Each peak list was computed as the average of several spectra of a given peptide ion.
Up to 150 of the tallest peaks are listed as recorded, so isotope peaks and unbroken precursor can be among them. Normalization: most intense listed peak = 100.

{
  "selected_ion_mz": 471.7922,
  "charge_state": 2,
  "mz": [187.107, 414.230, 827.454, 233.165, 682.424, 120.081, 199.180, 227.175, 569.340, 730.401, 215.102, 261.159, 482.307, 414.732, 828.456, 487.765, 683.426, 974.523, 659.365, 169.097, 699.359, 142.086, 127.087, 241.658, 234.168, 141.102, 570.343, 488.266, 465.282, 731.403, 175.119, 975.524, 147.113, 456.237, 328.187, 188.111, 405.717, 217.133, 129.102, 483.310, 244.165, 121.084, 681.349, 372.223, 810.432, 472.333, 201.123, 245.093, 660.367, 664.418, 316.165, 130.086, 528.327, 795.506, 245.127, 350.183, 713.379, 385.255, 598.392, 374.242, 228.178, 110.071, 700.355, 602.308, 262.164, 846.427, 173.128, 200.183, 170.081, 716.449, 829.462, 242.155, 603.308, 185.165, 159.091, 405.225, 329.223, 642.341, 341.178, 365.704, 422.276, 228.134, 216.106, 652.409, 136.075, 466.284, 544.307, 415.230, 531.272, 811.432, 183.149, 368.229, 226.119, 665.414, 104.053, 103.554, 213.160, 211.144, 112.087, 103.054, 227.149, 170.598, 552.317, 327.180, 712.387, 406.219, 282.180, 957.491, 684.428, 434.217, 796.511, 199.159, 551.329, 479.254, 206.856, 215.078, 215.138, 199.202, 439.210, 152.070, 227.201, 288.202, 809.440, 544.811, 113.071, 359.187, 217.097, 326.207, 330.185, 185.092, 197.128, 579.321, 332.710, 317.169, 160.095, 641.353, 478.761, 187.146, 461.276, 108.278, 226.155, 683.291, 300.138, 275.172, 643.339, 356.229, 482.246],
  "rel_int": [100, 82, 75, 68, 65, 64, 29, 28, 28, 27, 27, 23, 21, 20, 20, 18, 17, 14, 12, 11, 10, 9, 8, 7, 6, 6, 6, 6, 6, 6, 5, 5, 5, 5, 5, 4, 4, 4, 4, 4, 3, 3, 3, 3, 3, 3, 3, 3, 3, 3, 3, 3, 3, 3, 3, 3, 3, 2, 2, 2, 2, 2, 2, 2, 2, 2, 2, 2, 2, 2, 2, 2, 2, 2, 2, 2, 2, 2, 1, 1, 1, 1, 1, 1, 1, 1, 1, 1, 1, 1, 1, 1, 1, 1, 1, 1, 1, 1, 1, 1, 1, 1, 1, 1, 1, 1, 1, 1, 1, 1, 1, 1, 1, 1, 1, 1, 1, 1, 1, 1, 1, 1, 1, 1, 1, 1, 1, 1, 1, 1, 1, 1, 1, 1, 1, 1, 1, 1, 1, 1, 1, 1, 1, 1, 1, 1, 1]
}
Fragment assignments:
a2 233.165
y6 682.424
immonium F 120.081
y5 569.340
b2 261.159
y4 482.307
y6 isotope 683.426
y4 2+ 241.658
a2 isotope 234.168
y5 isotope 570.343
y4-NH3 465.282
y1 175.119
y4 isotope 483.310
immonium F isotope 121.084
y6-H2O 664.418
y7 795.506
y3 385.255
b3 374.242
b2 isotope 262.164
y4 2+ isotope 242.155
y4-NH3 isotope 466.284
y3-NH3 368.229
y6-H2O isotope 665.414
immonium R-NH3 112.087
y5-NH3 552.317
y6 2nd isotope 684.428
y7 isotope 796.511
y5-H2O 551.329
y2 288.202
y6-H2O 2+ 332.710
b4 461.276
b3-H2O 356.229
Proposed sequence: FILSPPLR
Confidence: near certain
Modifications: none
Elemental formula: C46H75N11O10
Theoretical neutral mass: 941.5698 Da
Bonds covered: 7 of 7
Protein's organism: Escherichia coli
Order taken from the database: none

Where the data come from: This sample is of Escherichia coli origin. Fragmentation was carried out by HCD.